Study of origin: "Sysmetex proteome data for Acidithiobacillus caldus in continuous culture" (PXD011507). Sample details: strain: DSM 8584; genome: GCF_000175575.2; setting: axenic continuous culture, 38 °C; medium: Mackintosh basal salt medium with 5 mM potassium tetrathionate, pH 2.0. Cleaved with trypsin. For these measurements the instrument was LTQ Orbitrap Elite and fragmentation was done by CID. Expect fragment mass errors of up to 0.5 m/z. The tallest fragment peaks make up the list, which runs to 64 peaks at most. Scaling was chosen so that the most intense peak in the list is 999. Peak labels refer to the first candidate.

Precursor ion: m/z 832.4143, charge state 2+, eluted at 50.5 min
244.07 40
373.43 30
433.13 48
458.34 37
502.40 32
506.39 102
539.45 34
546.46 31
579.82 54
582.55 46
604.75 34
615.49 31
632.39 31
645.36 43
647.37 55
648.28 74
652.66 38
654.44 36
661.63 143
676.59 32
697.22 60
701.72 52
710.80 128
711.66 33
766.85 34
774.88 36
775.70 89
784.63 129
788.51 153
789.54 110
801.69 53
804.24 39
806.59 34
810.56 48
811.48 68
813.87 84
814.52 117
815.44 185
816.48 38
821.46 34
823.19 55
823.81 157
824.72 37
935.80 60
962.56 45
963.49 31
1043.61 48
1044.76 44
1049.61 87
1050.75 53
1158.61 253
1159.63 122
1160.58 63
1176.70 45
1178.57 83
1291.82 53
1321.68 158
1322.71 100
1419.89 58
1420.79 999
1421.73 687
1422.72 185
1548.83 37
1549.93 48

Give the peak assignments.
506.39	y4
962.56	y8
1049.61	y9
1178.57	y10
1291.82	y11
1419.89	y12
615.49	b5
1043.61	b9
1158.61	b10
1321.68	b11
661.63	b11++
1420.79	b12
1548.83	b13
821.46	b7-H2O
458.34	a4
811.48	a7
710.80	y12++ or b12++
823.81	p-H2O++
963.49	y8 13C
1050.75	y9 13C
1159.63	b10 13C
1322.71	b11 13C
1421.73	b12 13C

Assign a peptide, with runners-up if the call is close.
{"IMQLESHGFDYVKP": "very high, 99%"}

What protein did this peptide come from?
Uncharacterized protein (BAE27_10560, A0A1E7YLE7), residues 145 to 158; it is shared, with other genes numbering 1.